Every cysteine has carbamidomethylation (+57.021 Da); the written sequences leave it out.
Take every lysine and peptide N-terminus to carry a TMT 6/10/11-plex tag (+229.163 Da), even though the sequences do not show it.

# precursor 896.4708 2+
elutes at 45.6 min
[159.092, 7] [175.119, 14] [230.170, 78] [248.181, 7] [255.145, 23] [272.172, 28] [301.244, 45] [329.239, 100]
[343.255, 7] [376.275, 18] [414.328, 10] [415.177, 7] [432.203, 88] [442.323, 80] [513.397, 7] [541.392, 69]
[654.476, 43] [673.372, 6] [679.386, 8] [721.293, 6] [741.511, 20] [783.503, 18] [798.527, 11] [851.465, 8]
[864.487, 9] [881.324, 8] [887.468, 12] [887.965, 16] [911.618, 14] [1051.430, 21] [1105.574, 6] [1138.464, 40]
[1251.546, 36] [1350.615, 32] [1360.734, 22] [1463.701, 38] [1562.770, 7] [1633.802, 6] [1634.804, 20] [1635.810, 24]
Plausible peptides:
  VIVLSGLCSSDCPR, probability 99%
Modified residues: only the fixed ones
Chemical formula: C72[13C]4H131N20[15N]O24S2
Intensity explained: 85%
Cleavages seen: 11 of 13
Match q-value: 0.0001
Protein: T-cell immunomodulatory protein (Itfg1, Q8R4E1)
Measured neutral mass: 1790.927 Da
Residues the ladder does not order: S9-D11
Ions assigned:
m/z 175.12: y1
m/z 230.17: tag ion
m/z 255.15: y2-17
m/z 272.17: y2
m/z 301.24: a1
m/z 329.24: b1
m/z 414.33: a2
m/z 415.18: y3-17
m/z 432.20: y3
m/z 442.32: b2
m/z 513.40: a3
m/z 541.39: b3
m/z 654.48: b4
m/z 721.29: y6
m/z 741.51: b5
m/z 798.53: b6
m/z 881.32: y7
m/z 887.47: p-18^2+
m/z 887.97: p-18^2+ iso1
m/z 911.62: b7
m/z 1051.43: y9
m/z 1138.46: y10
m/z 1251.55: y11
m/z 1350.62: y12
m/z 1360.73: b11
m/z 1463.70: y13

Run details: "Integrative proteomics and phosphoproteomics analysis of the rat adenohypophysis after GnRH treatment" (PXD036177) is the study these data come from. Sample from Rattus norvegicus. Conditions of this sample: material: adenohypophysis; multiplexed conditions: negative control and GnRH (gonadorelin) treated. The sample was digested using trypsin. Acquisition: HCD on Q Exactive HF.